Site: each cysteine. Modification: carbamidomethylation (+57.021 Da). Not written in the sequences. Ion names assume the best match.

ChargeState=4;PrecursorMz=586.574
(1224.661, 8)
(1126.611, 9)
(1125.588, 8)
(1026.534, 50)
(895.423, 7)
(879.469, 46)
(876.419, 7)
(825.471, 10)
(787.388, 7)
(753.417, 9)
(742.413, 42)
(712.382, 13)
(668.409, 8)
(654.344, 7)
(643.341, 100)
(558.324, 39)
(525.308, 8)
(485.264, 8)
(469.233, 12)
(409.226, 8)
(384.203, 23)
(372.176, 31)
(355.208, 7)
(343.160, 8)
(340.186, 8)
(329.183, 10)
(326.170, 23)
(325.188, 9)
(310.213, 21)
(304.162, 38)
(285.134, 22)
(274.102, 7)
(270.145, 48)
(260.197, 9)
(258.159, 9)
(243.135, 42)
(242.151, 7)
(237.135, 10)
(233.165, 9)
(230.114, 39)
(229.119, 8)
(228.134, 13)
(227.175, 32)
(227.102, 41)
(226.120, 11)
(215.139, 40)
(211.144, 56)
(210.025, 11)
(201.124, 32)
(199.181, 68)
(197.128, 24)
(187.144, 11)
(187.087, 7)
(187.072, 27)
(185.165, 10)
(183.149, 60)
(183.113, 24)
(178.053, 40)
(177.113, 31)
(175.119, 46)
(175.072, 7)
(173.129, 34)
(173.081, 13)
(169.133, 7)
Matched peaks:
- y4, 525.308
- y5 +E, 654.344
- y6 +V, 753.417
- y9 +EDK, 1125.588
- y10 +V, 1224.661
- b2 +IE, 243.135
- b3 +E, 372.176
- b4 +I, 485.264
- b18-NH3^2, 1026.534
- a2, 215.139
Match: IEEIPEVPLVVEDKVESYKK
Confidence: 90%
Matched intensity: 15%
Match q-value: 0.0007
Precursor neutral mass: 2342.267 Da

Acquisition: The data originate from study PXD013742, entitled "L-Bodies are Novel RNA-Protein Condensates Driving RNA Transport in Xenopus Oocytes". Sample species: Xenopus laevis. Formaldehyde cross-linked oocyte lysate, Sephacryl S400 size-exclusion, immunoprecipitation of void fractions, tryptic digestion, C18 Sep-Pak desalting; 90 min reversed-phase C18 gradient on Agilent 1200 HPLC with Q Exactive Plus. Experimental condition: material: oocyte lysate, cross-linked, size-exclusion void-volume fractions; time: stage II oocyte. The proteins were cleaved with trypsin.